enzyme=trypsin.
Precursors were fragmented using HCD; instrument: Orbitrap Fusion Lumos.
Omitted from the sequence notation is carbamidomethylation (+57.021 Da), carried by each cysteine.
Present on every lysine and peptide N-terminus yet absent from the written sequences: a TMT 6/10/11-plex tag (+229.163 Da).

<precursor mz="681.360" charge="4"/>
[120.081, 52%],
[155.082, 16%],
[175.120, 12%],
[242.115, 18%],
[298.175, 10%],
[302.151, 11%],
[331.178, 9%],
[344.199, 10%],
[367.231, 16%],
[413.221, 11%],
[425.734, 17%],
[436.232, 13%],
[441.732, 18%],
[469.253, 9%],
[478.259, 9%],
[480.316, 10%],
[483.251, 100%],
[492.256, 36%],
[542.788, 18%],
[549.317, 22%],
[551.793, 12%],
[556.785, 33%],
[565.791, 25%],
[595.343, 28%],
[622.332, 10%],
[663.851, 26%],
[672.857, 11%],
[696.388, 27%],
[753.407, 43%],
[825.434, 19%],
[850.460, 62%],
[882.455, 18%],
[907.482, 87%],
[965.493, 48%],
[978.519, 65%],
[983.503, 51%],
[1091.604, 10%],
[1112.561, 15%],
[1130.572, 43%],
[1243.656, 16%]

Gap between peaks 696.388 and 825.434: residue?
Difference 129.046, in line with glutamate (E) (residue mass 129.043).

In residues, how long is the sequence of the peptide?
It contains 23 residues.

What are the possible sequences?
HLDTEGTFITASEIAGPGFINFR (prob. 0.99)

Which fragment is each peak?
120.08 imm(F); 155.08 internal GP; 175.12 y1; 298.18 b3 2+; 302.15 internal PGF; 367.23 b1; 413.22 b5 2+; 425.73 y7 2+; 436.23 y3; 441.73 b6 2+; 480.32 b2; 483.25 b7-H2O 2+; 492.26 b7 2+; 549.32 y4; 556.79 b8-H2O 2+; 565.79 b8 2+; 595.34 b3; 622.33 b9 2+; 663.85 b10-H2O 2+; 672.86 b10 2+; 696.39 b4; 753.41 y6; 825.43 b5; 850.46 y7; 882.46 b6; 907.48 y8; 965.49 b7-H2O; 978.52 y9; 983.50 b7; 1091.60 y10; 1112.56 b8-H2O; 1130.57 b8; 1243.66 b9

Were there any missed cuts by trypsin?
There are none.

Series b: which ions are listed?
b1, b2, b3, b4, b5, b6, b7, b8, b9 and b10.

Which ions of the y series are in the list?
y1, y3, y4, y6, y7, y8, y9 and y10.